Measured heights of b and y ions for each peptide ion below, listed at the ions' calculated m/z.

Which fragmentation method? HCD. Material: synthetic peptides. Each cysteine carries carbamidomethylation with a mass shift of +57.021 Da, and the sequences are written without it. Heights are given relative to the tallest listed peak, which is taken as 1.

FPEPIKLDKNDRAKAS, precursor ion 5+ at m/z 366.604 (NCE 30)
106.050 | 0.46 y1
177.087 | 0.19 y2
245.128 | 0.15 b2
266.664 | 0.09 y5++
305.182 | 0.06 y3
373.204 | 0.09 y10+++
374.171 | 0.11 b3
381.199 | 0.14 y7++
415.902 | 0.17 y11+++
445.246 | 0.46 y8++
453.597 | 0.07 y12+++
485.947 | 0.72 y13+++
502.760 | 0.55 y9++
532.320 | 0.16 y5
559.302 | 0.52 y10++
623.349 | 1.00 y11++
647.347 | 0.12 y6
679.891 | 0.24 y12++
761.390 | 0.29 y7
889.485 | 0.10 y8
1004.512 | 0.13 y9
1117.596 | 0.09 y10

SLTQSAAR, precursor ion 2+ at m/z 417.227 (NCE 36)
175.119 | 1.00 y1
201.123 | 0.10 b2
246.156 | 0.02 y2
317.193 | 0.03 y3
404.225 | 0.16 y4
532.284 | 0.07 y5
633.331 | 0.16 y6

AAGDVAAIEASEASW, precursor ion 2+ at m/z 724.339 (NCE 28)
143.081 | 0.04 b2
200.103 | 0.02 b3
205.097 | 1.00 y1
292.129 | 0.70 y2
315.130 | 0.10 b4
363.166 | 0.05 y3
414.198 | 0.11 b5
485.235 | 0.16 b6
556.273 | 0.25 b7
579.241 | 0.04 y5
650.278 | 0.03 y6
669.357 | 0.17 b8
779.321 | 0.08 y7
798.399 | 0.11 b9
869.436 | 0.11 b10
956.468 | 0.07 b11
1034.479 | 0.02 y10
1085.511 | 0.04 b12
1156.548 | 0.03 b13
1243.580 | 0.05 b14

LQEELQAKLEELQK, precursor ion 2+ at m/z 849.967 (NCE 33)
147.113 | 0.23 y1
242.150 | 1.00 b2
275.171 | 0.21 y2
371.193 | 0.43 b3
388.255 | 0.19 y3
470.759 | 0.02 b8++
479.782 | 0.02 y8++
500.235 | 0.37 b4
517.298 | 0.20 y4
591.822 | 0.02 b10++
600.353 | 0.08 y10++
613.319 | 0.16 b5
646.341 | 0.21 y5
656.343 | 0.09 b11++
664.875 | 0.08 y11++
729.396 | 0.26 y12++
759.425 | 0.34 y6
776.914 | 0.03 b13++
793.425 | 0.16 y13++
887.520 | 0.38 y7
940.510 | 0.10 b8
958.557 | 0.46 y8
1053.594 | 0.11 b9
1086.615 | 0.36 y9
1182.636 | 0.16 b10
1199.699 | 0.30 y10
1311.679 | 0.21 b11
1328.742 | 0.15 y11
1424.763 | 0.07 b12
1457.785 | 0.37 y12
1552.822 | 0.02 b13

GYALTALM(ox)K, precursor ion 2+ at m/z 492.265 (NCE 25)
147.113 | 0.05 y1
221.092 | 1.00 b2
290.162 | 0.01 y5++
292.129 | 0.95 b3
294.148 | 0.11 y2
346.704 | 0.04 y6++
382.223 | 0.08 y7++
405.213 | 0.08 b4
407.232 | 0.09 y3
463.754 | 0.03 y8++
478.269 | 0.26 y4
506.261 | 0.04 b5
577.298 | 0.01 b6
579.317 | 0.78 y5
690.382 | 0.01 b7
692.401 | 0.48 y6
763.438 | 0.71 y7
837.417 | 0.01 b8

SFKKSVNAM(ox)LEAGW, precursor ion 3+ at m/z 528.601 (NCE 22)
205.097 | 1.00 y1
235.108 | 0.05 b2
262.119 | 0.50 y2
333.156 | 0.10 y3
505.260 | 0.13 b9++
561.802 | 0.05 b10++
626.324 | 0.35 b11++
661.842 | 0.48 b12++
675.348 | 0.03 y12++
690.353 | 0.89 b13++

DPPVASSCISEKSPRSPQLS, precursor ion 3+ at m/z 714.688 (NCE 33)
106.050 | 0.08 y1
213.087 | 0.43 b2
219.134 | 0.10 y2
310.140 | 0.24 b3
409.208 | 0.07 b4
444.245 | 0.05 y4
480.245 | 0.03 b5
500.283 | 0.03 y9++
531.277 | 0.03 y5
608.320 | 0.05 y11++
784.431 | 0.27 y7
788.393 | 0.08 y14++
831.909 | 0.24 y15++
867.428 | 0.50 y16++
871.463 | 0.29 y8
916.962 | 0.27 y17++
965.489 | 1.00 y18++
999.558 | 0.11 y9
1128.601 | 0.04 y10
1215.633 | 0.17 y11

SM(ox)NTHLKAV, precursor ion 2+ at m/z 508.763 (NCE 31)
118.086 | 0.42 y1
189.123 | 1.00 y2
235.075 | 0.88 b2
317.218 | 0.90 y3
349.118 | 0.16 b3
391.730 | 0.17 y7++
414.705 | 0.55 b7++
430.302 | 0.35 y4
450.165 | 0.14 b4
450.224 | 0.98 b8++
465.247 | 0.23 y8++
567.361 | 0.42 y5
587.224 | 0.59 b5
668.409 | 0.26 y6
700.308 | 0.70 b6
782.452 | 0.88 y7
828.403 | 0.39 b7
899.440 | 0.12 b8

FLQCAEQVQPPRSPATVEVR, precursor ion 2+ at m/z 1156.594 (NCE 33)
175.119 | 0.51 y1
261.160 | 0.06 b2
274.187 | 1.00 y2
389.218 | 0.10 b3
604.841 | 0.10 y11++
749.329 | 0.08 b6
771.436 | 0.11 y7
782.434 | 0.10 y14++
858.468 | 0.09 y8
877.387 | 0.08 b7
976.456 | 0.08 b8

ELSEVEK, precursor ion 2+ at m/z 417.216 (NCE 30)
147.113 | 0.30 y1
243.134 | 0.05 b2
276.155 | 0.33 y2
296.153 | 0.09 y5++
330.166 | 0.01 b3
352.695 | 0.01 y6++
375.224 | 0.49 y3
504.266 | 0.20 y4
591.298 | 1.00 y5
704.383 | 0.05 y6

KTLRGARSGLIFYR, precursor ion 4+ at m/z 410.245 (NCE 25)
175.119 | 0.02 y1
243.129 | 0.03 y3++
299.671 | 0.01 y4++
338.182 | 0.06 y2
347.549 | 0.01 b10+++
385.244 | 0.01 b11+++
432.583 | 0.01 y11+++
470.277 | 0.10 y12+++
485.251 | 0.15 y3
488.621 | 0.01 b13+++
503.960 | 1.00 y13+++
520.820 | 0.05 b10++
570.320 | 0.01 y10++
577.362 | 0.02 b11++
598.335 | 0.01 y4
650.896 | 0.01 b12++

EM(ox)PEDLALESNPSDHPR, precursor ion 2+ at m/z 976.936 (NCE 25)
272.172 | 0.15 y2
277.085 | 0.10 b2
409.231 | 0.14 y3
503.181 | 0.06 b4
708.342 | 0.18 y6
731.292 | 0.06 b6
802.329 | 0.08 b7
822.385 | 0.05 y7
838.897 | 1.00 y15++
909.417 | 0.17 y8
912.415 | 0.06 y16++
915.413 | 0.06 b8
1038.460 | 0.16 y9
1044.455 | 0.05 b9
1131.487 | 0.03 b10
1151.544 | 0.18 y10
1222.581 | 0.27 y11
1245.530 | 0.04 b11
1335.665 | 0.13 y12
1450.692 | 0.06 y13
1676.787 | 0.12 y15
1681.701 | 0.05 b15

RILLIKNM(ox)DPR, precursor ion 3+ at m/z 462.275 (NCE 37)
175.119 | 0.19 y1
270.192 | 0.02 b2
272.172 | 1.00 y2
369.273 | 0.01 b6++
383.277 | 0.10 b3
387.199 | 0.01 y3
426.295 | 0.03 b7++
496.361 | 0.26 b4
499.813 | 0.01 b8++
534.234 | 0.01 y4
557.326 | 0.01 b9++
609.445 | 0.16 b5
648.277 | 0.02 y5
737.540 | 0.07 b6
776.372 | 0.01 y6
851.583 | 0.01 b7